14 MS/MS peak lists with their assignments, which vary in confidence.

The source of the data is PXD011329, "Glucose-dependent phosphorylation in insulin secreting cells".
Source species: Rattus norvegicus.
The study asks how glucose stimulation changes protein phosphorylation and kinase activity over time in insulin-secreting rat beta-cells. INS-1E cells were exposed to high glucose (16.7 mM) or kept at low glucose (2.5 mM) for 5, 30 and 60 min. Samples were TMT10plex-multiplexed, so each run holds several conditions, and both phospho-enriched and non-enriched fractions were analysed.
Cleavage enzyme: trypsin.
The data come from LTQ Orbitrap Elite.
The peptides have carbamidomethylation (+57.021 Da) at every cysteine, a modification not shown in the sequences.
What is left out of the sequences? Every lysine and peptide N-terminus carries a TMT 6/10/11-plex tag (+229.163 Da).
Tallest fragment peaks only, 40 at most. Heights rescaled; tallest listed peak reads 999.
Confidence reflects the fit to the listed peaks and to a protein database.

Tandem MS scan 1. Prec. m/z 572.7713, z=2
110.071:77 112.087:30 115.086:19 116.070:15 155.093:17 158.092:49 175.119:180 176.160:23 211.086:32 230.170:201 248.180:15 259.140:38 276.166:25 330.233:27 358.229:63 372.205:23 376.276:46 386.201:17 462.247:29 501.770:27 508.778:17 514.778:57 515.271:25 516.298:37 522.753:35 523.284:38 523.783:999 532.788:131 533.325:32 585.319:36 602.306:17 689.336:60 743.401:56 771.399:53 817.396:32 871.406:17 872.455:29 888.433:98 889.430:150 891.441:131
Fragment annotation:
  175.119 y1
  276.166 y2
  462.247 y3
  358.229 b1
  516.298 b3
  158.092 y1-17
  259.140 y2-17
  602.306 y5-98
  689.336 y6-98
  585.319 b4-98
  771.399 b5-98
  330.233 a1
  523.783 p-98(2+)
  112.087 imm(R-17)
  230.170 intact tag
What it could be:
- QSAS(+79.97)WTR (98%)
Modified residues: phosphorylation on S4; Precursor error: +0.3 ppm; Species: Rattus norvegicus; Neutral mass: 1143.528 Da

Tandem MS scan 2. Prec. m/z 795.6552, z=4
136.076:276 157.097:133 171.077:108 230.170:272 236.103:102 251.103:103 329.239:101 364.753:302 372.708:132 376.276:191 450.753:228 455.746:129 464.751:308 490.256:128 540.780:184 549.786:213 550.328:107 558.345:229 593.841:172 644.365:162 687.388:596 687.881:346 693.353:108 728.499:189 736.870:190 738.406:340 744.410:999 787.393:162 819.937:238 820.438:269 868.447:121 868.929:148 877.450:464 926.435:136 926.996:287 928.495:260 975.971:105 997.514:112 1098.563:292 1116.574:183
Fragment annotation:
  376.276 y1
  728.499 y4
  364.753 y4(2+)
  693.353 y11(2+)
  736.870 y12(2+)
  787.393 y13(2+)
  868.929 y14(2+)
  926.435 y15(2+)
  975.971 y16(2+)
  329.239 b1
  558.345 b4
  687.388 b5
  744.410 b6
  928.495 b8
  1116.574 b10
  550.328 y9-98(2+)
  593.841 y10-98(2+)
  644.365 y11-98(2+)
  687.881 y12-98(2+)
  738.406 y13-98(2+)
  819.937 y14-98(2+)
  877.450 y15-98(2+)
  997.514 b9-18
  1098.563 b10-18
  136.076 imm(Y)
  230.170 intact tag
  820.438 y14-98(2+) M+1
What it could be:
- VAGTEGPSSTLVDYTSTSSTGGS(+79.97)PVRK (60%)
- VAGTEGPSSTLVDYTSTSS(+79.97)TGGSPVRK (25%)
- VAGTEGPSSTLVDYTSTSST(+79.97)GGSPVRK (5%)
These differ only in where the modification sits.
Species: Rattus norvegicus; Neutral mass: 3178.592 Da

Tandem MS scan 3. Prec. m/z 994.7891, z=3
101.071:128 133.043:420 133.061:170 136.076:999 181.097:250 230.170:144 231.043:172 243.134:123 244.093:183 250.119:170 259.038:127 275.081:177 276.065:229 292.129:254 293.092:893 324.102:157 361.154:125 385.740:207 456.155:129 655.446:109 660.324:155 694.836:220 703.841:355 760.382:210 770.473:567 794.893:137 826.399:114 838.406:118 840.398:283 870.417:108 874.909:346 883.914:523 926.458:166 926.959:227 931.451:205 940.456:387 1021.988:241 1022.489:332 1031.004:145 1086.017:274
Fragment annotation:
  133.061 y1
  293.092 y2
  456.155 y3
  655.446 b4
  770.473 b5
  385.740 b5(2+)
  660.324 b9(2+)
  703.841 b10(2+)
  760.382 b11(2+)
  840.398 b12(2+)
  883.914 b13(2+)
  940.456 b14(2+)
  1021.988 b15(2+)
  1086.017 b16(2+)
  275.081 y2-18
  276.065 y2-17
  694.836 b10-18(2+)
  874.909 b13-18(2+)
  931.451 b14-18(2+)
  243.134 LE internal
  244.093 DQ internal
  292.129 YQ internal
  324.102 YC internal
  361.154 SIC internal
  101.071 imm(Q)
  133.043 imm(C(cam))
  136.076 imm(Y)
  230.170 intact tag
  1022.489 b15(2+) M+1
What it could be:
- RGIVDQCCTSICSLYQLENYCN (99%)
Modified residues: only the fixed ones; Precursor error: +3.8 ppm; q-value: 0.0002; Neutral mass: 2981.345 Da

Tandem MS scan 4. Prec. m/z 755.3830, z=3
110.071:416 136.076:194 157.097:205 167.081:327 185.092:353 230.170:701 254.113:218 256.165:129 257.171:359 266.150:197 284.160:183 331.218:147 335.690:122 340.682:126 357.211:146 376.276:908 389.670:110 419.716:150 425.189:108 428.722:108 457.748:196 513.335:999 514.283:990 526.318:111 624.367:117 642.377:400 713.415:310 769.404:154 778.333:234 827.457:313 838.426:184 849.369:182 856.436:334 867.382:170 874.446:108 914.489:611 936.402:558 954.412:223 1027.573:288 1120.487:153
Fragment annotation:
  376.276 y1
  513.335 y2
  257.171 y2(2+)
  642.377 y3
  713.415 y4
  357.211 y4(2+)
  827.457 y5
  914.489 y6
  457.748 y6(2+)
  1027.573 y7
  331.218 b1
  867.382 b6
  954.412 b7
  624.367 y3-18
  778.333 b5-18
  769.404 b6-98
  849.369 b6-18
  856.436 b7-98
  936.402 b7-18
  1120.487 b9-18
  157.097 PS-28 internal
  167.081 PS-18 internal
  185.092 PS internal
  266.150 PSV-18 internal
  284.160 PSV internal
  110.071 imm(H)
  230.170 intact tag
What it could be:
- TNS(+79.97)PSASPSVLSNAEHK (98%)
Modified residues: phosphorylation on S3; Precursor error: +0.9 ppm; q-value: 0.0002; Neutral mass: 2263.127 Da

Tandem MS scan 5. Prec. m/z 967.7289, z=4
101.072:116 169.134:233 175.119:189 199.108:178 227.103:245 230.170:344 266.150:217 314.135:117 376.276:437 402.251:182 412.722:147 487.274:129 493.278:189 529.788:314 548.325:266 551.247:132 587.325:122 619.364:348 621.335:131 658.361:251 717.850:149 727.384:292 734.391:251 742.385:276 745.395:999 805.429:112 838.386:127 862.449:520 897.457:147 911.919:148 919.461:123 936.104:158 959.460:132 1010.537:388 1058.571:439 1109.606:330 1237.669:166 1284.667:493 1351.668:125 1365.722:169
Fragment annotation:
  376.276 y1
  548.325 y3
  619.364 y4
  734.391 y5
  805.429 y6
  862.449 y7
  1058.571 y9
  529.788 y9(2+)
  1284.667 y11
  587.325 b3
  658.361 b4
  745.395 b5
  1010.537 b8
  1109.606 b9
  1237.669 b10
  1365.722 b11
  266.150 y3-17(2+)
  727.384 b5-18
  199.108 PT internal
  227.103 PE internal
  314.135 PTD internal
  493.278 PPAVQ internal
  621.335 PPAVQQ internal
  101.072 imm(Q)
  230.170 intact tag
What it could be:
- VEEASPPAVQQPTDPAS(+79.97)PTVATTPEPVGADAGDK (60%)
- VEEASPPAVQQPTDPASPTVATT(+79.97)PEPVGADAGDK (15%)
- VEEASPPAVQQPT(+79.97)DPASPTVATTPEPVGADAGDK (5%)
- VEEASPPAVQQPTDPASPT(+79.97)VATTPEPVGADAGDK (5%)
These differ only in where the modification sits.
Species: Rattus norvegicus; Neutral mass: 3866.886 Da

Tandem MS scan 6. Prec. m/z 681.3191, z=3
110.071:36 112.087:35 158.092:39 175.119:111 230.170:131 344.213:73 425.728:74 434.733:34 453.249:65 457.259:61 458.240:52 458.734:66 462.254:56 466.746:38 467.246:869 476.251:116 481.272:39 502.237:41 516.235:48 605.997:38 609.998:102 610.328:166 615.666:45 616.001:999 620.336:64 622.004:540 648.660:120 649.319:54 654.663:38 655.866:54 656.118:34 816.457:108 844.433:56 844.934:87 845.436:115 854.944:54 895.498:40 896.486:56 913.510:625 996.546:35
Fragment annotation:
  175.119 y1
  620.336 y6
  816.457 y8
  913.510 y9
  457.259 y9(2+)
  344.213 b1
  481.272 b2
  158.092 y1-17
  895.498 y9-18
  896.486 y9-17
  996.546 y10-98
  425.728 b6-98(2+)
  516.235 b7-98(2+)
  648.660 p-98(3+)
  110.071 imm(H)
  112.087 imm(R-17)
  230.170 intact tag
What it could be:
- NHS(+79.97)GSRT(+79.97)PPVALSSSR (60%)
- NHSGS(+79.97)RT(+79.97)PPVALSSSR (30%)
These differ only in where the modification sits.
Neutral mass: 2040.935 Da

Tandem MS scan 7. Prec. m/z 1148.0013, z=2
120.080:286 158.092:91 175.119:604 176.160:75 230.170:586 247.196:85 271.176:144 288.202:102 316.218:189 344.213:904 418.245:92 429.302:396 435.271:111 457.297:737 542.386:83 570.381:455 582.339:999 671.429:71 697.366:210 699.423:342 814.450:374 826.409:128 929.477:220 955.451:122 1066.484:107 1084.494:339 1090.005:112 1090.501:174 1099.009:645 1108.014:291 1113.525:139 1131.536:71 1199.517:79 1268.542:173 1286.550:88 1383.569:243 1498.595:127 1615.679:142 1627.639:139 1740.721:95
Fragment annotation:
  175.119 y1
  288.202 y2
  435.271 y3
  582.339 y4
  697.366 y5
  826.409 y6
  955.451 y7
  1084.494 y8
  1199.517 y9
  344.213 b1
  457.297 b2
  570.381 b3
  699.423 b4
  814.450 b5
  929.477 b6
  158.092 y1-17
  271.176 y2-17
  418.245 y3-17
  1066.484 y8-18
  1268.542 y10-98
  1383.569 y11-98
  1498.595 y12-98
  1627.639 y13-98
  1740.721 y14-98
  1113.525 b8-98
  1615.679 b12-98
  316.218 a1
  429.302 a2
  542.386 a3
  671.429 a4
  1099.009 p-98(2+)
  120.080 imm(F)
  230.170 intact tag
What it could be:
- NLLEDDS(+79.97)DEEEDFFLR (99%)
Modified residues: phosphorylation on S7; Precursor error: +2.2 ppm; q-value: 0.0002; Species: Rattus norvegicus; Neutral mass: 2293.988 Da

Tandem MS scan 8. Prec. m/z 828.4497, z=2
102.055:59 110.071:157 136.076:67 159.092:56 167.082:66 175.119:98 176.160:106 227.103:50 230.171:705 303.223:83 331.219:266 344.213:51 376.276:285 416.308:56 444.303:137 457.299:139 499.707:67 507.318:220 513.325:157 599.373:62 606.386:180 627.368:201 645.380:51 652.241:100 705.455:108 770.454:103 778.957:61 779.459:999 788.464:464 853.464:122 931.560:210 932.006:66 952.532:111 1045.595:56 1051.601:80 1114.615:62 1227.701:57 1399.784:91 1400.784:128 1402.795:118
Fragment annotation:
  376.276 y1
  507.318 y2
  606.386 y3
  705.455 y4
  931.560 y6
  1045.595 y7
  331.219 b1
  444.303 b2
  1114.615 y8-98
  1227.701 y9-98
  513.325 b3-98
  627.368 b4-98
  853.464 b6-98
  952.532 b7-98
  1051.601 b8-98
  303.223 a1
  416.308 a2
  779.459 p-98(2+)
  227.103 PE internal
  102.055 imm(E)
  230.171 intact tag
What it could be:
- TIS(+79.97)NPEVVMK (99%)
Modified residues: phosphorylation on S3; Precursor error: +4.7 ppm; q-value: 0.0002; Neutral mass: 1654.885 Da

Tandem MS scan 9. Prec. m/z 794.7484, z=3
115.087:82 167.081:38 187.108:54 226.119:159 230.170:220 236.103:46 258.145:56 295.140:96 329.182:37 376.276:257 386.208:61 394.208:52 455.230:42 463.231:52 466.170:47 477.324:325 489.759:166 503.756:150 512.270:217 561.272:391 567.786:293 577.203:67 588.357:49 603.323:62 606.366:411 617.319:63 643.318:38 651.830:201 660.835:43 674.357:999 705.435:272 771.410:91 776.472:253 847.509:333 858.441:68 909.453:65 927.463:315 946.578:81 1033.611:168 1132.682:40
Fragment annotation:
  376.276 y1
  477.324 y2
  606.366 y3
  705.435 y4
  776.472 y5
  847.509 y6
  946.578 y7
  1033.611 y8
  1132.682 y9
  561.272 b3
  674.357 b4
  771.410 b5
  858.441 b6
  588.357 y3-18
  927.463 b7-98
  187.108 VS internal
  226.119 PQ internal
  258.145 SVA internal
  329.182 SVAA internal
  577.203 PSS(+79.97)PQ internal
  230.170 intact tag
What it could be:
- SEDLPSS(+79.97)PQVSVAAVETK (98%)
Modified residues: phosphorylation on S7; Precursor error: +4.2 ppm; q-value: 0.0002; Species: Rattus norvegicus; Neutral mass: 2381.223 Da

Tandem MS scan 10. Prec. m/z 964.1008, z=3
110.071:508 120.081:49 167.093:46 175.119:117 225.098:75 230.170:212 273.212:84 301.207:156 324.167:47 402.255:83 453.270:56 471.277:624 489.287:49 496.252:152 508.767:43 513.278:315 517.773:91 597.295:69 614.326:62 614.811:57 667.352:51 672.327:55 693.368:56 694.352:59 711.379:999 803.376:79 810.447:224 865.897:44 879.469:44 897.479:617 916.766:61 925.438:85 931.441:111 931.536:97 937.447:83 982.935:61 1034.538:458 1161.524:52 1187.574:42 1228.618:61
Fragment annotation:
  175.119 y1
  513.278 y5
  614.326 y6
  711.379 y7
  810.447 y8
  897.479 y9
  1034.538 y10
  517.773 y10(2+)
  1228.618 y12
  614.811 y12(2+)
  672.327 y13(2+)
  803.376 y15(2+)
  1161.524 y23(2+)
  301.207 b1
  402.255 b2
  496.252 y5-17
  597.295 y6-17
  693.368 y7-18
  694.352 y7-17
  879.469 y9-18
  508.767 y10-18(2+)
  471.277 b3-98
  1187.574 b11-98
  273.212 a1
  931.441 p-98(3+)
  225.098 HS internal
  324.167 HSV internal
  110.071 imm(H)
  120.081 imm(F)
  230.170 intact tag
What it could be:
- ATS(+79.97)PSSSVSGDFDDGHHSVPTPGPSR (45%)
- ATSPS(+79.97)SSVSGDFDDGHHSVPTPGPSR (20%)
- ATSPSS(+79.97)SVSGDFDDGHHSVPTPGPSR (15%)
- ATSPSSS(+79.97)VSGDFDDGHHSVPTPGPSR (10%)
These differ only in where the modification sits.
Neutral mass: 2889.281 Da

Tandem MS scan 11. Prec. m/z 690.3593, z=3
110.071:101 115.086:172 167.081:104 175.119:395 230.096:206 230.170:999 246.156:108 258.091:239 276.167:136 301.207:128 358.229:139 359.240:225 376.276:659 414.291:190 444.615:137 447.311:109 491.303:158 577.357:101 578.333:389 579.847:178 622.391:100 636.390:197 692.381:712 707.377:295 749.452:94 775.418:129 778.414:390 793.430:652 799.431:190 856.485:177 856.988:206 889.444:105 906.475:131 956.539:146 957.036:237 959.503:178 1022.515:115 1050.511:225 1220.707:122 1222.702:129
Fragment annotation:
  376.276 y1
  491.303 y2
  246.156 y2(2+)
  578.333 y3
  707.377 y4
  778.414 y5
  906.475 y6
  301.207 b1
  414.291 b2
  577.357 b3
  692.381 b4
  793.430 b5
  1050.511 b7
  889.444 y6-17
  775.418 b5-18
  1022.515 a7
  230.096 PC-28 internal
  258.091 PC internal
  230.170 intact tag
What it could be:
- AIYDTPCIQAESDK (99%)
Modified residues: only the fixed ones; Precursor error: +0.4 ppm; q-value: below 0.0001; Neutral mass: 2068.056 Da

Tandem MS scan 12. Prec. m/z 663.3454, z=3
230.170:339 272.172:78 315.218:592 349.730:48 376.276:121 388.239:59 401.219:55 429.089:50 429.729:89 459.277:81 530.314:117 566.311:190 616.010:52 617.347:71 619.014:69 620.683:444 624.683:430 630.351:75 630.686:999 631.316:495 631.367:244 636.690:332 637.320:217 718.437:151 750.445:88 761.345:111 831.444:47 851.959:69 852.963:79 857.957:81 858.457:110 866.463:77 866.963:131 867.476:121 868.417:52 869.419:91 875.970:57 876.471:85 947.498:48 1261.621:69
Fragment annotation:
  376.276 y1
  315.218 y3(2+)
  388.239 b2
  459.277 b3
  530.314 b4
  617.347 b5
  876.471 b8
  947.498 b9
  349.730 y4-98(2+)
  858.457 b8-18
  1261.621 b13-98
  630.686 p-98(3+)
  230.170 intact tag
What it could be:
- GTAASTTGASASS(+79.97)PRK (95%)
Modified residues: phosphorylation on S13; Precursor error: +0.1 ppm; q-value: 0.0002; Neutral mass: 1987.014 Da

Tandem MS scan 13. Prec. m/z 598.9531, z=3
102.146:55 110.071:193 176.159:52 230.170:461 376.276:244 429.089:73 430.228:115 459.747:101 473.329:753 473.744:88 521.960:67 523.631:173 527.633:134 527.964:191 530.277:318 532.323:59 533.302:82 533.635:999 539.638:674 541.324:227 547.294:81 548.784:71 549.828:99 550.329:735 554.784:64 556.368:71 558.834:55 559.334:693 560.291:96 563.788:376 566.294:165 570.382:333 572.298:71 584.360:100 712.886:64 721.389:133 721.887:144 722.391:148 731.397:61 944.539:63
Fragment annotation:
  376.276 y1
  473.329 y2
  547.294 b3
  556.368 y3-98
  430.228 b6-98(2+)
  473.744 b7-98(2+)
  566.294 p-98(3+)
  230.170 intact tag
What it could be:
- ETSS(+79.97)SRSPT(+79.97)PK (35%)
- ETSSS(+79.97)RSPT(+79.97)PK (30%)
- ETSSSRS(+79.97)PT(+79.97)PK (15%)
- ET(+79.97)SSSRSPT(+79.97)PK (5%)
These differ only in where the modification sits.
Neutral mass: 1793.837 Da

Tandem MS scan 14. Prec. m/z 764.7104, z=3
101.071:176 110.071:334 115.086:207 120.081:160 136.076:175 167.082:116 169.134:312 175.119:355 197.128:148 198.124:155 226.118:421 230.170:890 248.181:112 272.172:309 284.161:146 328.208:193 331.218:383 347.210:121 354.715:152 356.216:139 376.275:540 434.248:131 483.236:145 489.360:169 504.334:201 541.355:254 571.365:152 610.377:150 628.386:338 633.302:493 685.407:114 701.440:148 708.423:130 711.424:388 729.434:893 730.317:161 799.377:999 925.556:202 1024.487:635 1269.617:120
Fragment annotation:
  175.119 y1
  633.302 y5
  331.218 b1
  541.355 b3
  628.386 b4
  729.434 b5
  925.556 b7
  799.377 y7-98
  1024.487 y9-98
  610.377 b4-18
  711.424 b5-18
  701.440 a5
  169.134 PV-28 internal
  197.128 PV internal
  198.124 PQ-28 internal
  226.118 PQ internal
  284.161 PVS internal
  101.071 imm(Q)
  230.170 intact tag
What it could be:
- TPISTPVSGTPQPS(+79.97)PMTER (99%)
Modified residues: phosphorylation on S14; Precursor error: +1.0 ppm; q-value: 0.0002; Species: Rattus norvegicus; Neutral mass: 2291.109 Da